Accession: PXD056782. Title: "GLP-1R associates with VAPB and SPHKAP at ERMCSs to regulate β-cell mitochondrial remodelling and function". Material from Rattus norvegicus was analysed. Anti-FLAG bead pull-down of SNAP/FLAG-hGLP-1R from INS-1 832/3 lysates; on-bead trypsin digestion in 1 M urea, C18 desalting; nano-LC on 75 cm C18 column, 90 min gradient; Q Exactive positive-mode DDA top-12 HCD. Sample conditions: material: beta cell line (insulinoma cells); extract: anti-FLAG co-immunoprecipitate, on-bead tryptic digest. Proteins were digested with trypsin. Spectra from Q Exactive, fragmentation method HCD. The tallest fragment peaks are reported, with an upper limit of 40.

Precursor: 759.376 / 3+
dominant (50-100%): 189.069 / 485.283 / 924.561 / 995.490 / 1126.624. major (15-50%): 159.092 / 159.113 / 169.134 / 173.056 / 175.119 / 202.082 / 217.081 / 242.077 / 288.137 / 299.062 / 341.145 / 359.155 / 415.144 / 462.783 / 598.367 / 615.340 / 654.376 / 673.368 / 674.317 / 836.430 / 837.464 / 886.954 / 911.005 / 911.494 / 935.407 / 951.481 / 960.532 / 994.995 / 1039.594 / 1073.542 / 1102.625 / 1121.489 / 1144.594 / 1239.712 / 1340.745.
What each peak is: 175.12 y1; 189.07 b2; 217.08 SE internal; 288.14 b3; 462.78 y8^2+; 485.28 y4; 598.37 y5; 836.43 y15^2+; 886.95 y16^2+; 924.56 y8; 951.48 y17^2+; 995.00 y18^2+; 995.49 y18^2+ 13C; 1039.59 y9; 1126.62 y10; 1239.71 y11; 1340.75 y12
Peptide call: MGVSETSDETISDPTKLPVNR (99%)
Calculated mass: 2275.1002 Da; Bonds covered: 13 of 20; Measured neutral mass: 2275.106 Da; Order not fixed by the main ion series: M1-G2, S7-E9, P14-K16, P18-N20